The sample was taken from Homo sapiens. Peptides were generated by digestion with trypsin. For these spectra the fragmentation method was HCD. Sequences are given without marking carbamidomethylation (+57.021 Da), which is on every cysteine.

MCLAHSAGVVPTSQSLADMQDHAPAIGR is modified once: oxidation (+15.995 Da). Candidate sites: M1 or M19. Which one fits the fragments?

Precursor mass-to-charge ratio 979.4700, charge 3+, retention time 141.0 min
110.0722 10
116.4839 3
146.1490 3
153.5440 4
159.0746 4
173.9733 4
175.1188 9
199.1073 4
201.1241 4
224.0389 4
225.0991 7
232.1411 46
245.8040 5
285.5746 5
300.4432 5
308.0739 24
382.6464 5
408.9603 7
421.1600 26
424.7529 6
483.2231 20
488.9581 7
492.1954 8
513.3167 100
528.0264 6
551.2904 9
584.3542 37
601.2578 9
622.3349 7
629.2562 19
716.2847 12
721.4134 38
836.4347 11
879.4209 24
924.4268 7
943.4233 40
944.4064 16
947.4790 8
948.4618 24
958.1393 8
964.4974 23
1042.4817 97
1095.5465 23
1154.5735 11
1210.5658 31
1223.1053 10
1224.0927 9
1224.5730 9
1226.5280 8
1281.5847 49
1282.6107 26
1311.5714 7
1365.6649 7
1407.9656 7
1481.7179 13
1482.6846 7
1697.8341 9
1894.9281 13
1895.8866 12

M1 bears the modification, and the peptide is M(ox)CLAHSAGVVPTSQSLADMQDHAPAIGR. What is seen for b9 at 943.4233, y11 at 1210.5658 and y12 at 1281.5847 fits M1 and does not fit M19.

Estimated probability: 0.99
Explained peaks:
m/z 175.1188: y1
m/z 232.1411: y2
m/z 513.3167: y5
m/z 584.3542: y6
m/z 721.4134: y7
m/z 836.4347: y8
m/z 964.4974: y9
m/z 1095.5465: y10
m/z 1210.5658: y11
m/z 1281.5847: y12
m/z 1481.7179: y14
m/z 1894.9281: y18
m/z 1154.5735: y23^2+
m/z 1223.1053: y24^2+
m/z 308.0739: b2
m/z 421.1600: b3
m/z 492.1954: b4
m/z 629.2562: b5
m/z 716.2847: b6
m/z 943.4233: b9
m/z 1042.4817: b10
m/z 947.4790: y9-NH3
m/z 879.4209: b9-CH4SO
m/z 601.2578: a5
m/z 958.1393: parent-CH4SO^3+
m/z 199.1073: internal PT
m/z 201.1241: internal SL
m/z 225.0991: internal HS
m/z 110.0722: imm. H